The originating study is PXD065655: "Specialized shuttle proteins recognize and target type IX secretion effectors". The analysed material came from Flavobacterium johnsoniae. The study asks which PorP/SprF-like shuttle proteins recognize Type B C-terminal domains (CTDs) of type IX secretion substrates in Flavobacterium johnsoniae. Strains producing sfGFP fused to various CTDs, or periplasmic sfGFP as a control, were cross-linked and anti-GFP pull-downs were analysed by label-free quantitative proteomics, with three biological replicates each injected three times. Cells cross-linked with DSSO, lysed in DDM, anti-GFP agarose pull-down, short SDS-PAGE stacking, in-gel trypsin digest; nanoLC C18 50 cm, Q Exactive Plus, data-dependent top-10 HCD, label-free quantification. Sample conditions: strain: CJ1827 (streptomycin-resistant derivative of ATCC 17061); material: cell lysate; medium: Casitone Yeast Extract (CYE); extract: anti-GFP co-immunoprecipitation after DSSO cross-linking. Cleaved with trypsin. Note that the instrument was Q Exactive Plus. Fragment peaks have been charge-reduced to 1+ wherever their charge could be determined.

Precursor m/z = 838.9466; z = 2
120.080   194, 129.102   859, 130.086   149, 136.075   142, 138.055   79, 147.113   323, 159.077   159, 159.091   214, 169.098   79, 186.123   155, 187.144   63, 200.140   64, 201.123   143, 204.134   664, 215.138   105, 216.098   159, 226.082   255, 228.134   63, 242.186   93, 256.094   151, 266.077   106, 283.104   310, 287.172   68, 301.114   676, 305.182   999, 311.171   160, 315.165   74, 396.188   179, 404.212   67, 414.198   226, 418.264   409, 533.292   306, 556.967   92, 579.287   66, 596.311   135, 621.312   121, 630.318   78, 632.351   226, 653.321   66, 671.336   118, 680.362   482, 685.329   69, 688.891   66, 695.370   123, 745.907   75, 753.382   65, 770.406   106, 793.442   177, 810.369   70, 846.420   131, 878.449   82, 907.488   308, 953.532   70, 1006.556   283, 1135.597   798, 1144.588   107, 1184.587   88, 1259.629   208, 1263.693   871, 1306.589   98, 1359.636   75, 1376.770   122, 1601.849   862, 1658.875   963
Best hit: E[Carbamidomethyl]NIKEVNIFDITGK
Confidence: more likely than not
Alternatives: [Carbamidomethyl]-ENIKEVNIFDITGK (less likely)
Observed mass: 1675.879 Da
Peak assignments, taking the likeliest candidate: imm. F = 120.080; y1-H2O = 129.102; y1-NH3 = 130.086; y1 = 147.113; a1 = 159.077; y2-H2O = 186.123; int IT-CO = 187.144; int NI-CO = 200.140; y2 = 204.134; int IT = 215.138; int NI = 228.134; int IK = 242.186; b2-H2O = 283.104; y3-H2O = 287.172; b2 = 301.114; y3 = 305.182; b3-H2O = 396.188; b3 = 414.198; y4 = 418.264; y5 = 533.292; b10-H2O 2+ = 621.312; b10 2+ = 630.318; y11 2+ = 632.351; b5-H2O = 653.321; b5 = 671.336; y6 = 680.362; y12 2+ = 688.891; y13 2+ = 745.907; b6-NH3 = 753.382; b6 = 770.406; y7 = 793.442; y8 = 907.488; y9 = 1006.556; y10 = 1135.597; b9 = 1144.588; b10 = 1259.629; y11 = 1263.693; y12 = 1376.770